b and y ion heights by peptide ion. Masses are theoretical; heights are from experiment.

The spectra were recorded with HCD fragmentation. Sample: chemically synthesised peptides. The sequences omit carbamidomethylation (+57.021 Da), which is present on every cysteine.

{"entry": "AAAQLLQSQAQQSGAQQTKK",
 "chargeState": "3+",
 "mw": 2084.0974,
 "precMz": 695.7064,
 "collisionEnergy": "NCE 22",
 "mz": [695.36, 815.93, 872.47, 759.39, 455.26, 936.50, 972.02, 342.18, 568.35, 143.08, 651.84, 214.12, 587.81, 488.26, 783.44, 552.29, 847.46, 424.24, 380.72, 982.53, 911.49, 1007.54],
 "intensity": [100, 69, 47, 41, 17, 16, 14, 12, 11, 7, 6, 6, 4, 2, 2, 2, 1, 1, 1, 1, 1, 1],
 "ann": ["y13++", "y15++", "y16++", "y14++", "b5", "y17++", "y18++", "b4", "b6", "b2", "y12++", "b3", "y11++", "y9++", "b8", "y10++", "y8", "y8++", "y7++", "b10", "b9", "y19++"]}

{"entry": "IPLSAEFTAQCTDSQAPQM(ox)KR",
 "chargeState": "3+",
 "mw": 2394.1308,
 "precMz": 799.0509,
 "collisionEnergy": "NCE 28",
 "mz": [211.14, 675.36, 1036.46, 746.40, 481.25, 892.91, 961.49, 992.95, 819.37, 338.18, 324.23, 175.12, 1093.00, 957.43, 768.85, 669.30, 733.33, 1076.52, 1177.56, 411.26, 758.41, 1058.55, 874.46, 1337.59, 373.70, 859.46, 589.29, 930.49, 1141.53, 450.25, 482.30, 538.76, 303.21],
 "intensity": [100, 67, 58, 38, 28, 27, 25, 25, 23, 23, 19, 19, 17, 17, 16, 13, 12, 11, 11, 10, 10, 10, 9, 9, 9, 9, 8, 8, 7, 6, 6, 5, 5],
 "ann": ["b2", "y5", "y18++", "y6", "y8++", "y15++", "y8", "y17++", "y14++", "y5++", "b3", "y1", "y19++", "y16++", "y13++", "y11++", "y12++", "y9", "y10", "b4", "b7", "b10", "y7", "y11", "y6++", "b8", "y10++", "b9", "y20++", "y3", "b5", "y9++", "y2"]}

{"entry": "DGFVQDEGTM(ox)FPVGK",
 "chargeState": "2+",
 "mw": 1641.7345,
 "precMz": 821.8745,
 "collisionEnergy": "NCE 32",
 "mz": [320.12, 400.26, 1096.50, 204.13, 852.43, 547.32, 1224.56, 981.47, 419.19, 694.36, 303.20, 1323.62, 795.41, 173.06, 147.11, 612.78, 547.25, 491.24, 791.32, 949.39, 1243.49, 848.34],
 "intensity": [100, 79, 31, 31, 21, 20, 19, 15, 12, 7, 6, 6, 5, 4, 3, 2, 2, 1, 1, 1, 1, 1],
 "ann": ["b3", "y4", "y10", "y2", "y8", "y5", "y11", "y9", "b4", "y6", "y3", "y12", "y7", "b2", "y1", "y11++", "b5", "y9++", "b7", "b9", "b11", "b8"]}